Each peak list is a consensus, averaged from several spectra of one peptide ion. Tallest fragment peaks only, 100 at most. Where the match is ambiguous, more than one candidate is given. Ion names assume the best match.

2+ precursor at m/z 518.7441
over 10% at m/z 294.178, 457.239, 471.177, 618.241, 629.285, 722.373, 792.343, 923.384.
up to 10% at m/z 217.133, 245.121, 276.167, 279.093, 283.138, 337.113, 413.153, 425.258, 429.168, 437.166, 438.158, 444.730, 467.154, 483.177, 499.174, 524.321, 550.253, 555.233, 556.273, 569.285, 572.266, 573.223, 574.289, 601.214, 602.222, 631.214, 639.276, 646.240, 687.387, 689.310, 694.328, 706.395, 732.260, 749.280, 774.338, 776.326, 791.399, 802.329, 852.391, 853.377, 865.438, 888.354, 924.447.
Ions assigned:
294.178 → y2 +FK
457.239 → y3 +Y
572.266 → y4 +D
629.285 → y5 +G
792.343 → y6 +Y
923.384 → y7 +M
276.167 → y2-H2O
555.233 → y4-NH3
774.338 → y6-H2O
217.133 → a2
279.093 → internal-DY
467.154 → internal-MYGD
483.177 → internal-GDYF
499.174 → internal-YGDY
Candidate: IMYGDYFK, 99%
PTMs: none; Monoisotopic mass: 1035.4736 Da; Explained intensity: 61%; Backbone bonds with an ion: 6 of 7; Order not shown by the fragments: F7-K8

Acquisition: The sample was prepared from Zea mays. Fragmented by CID.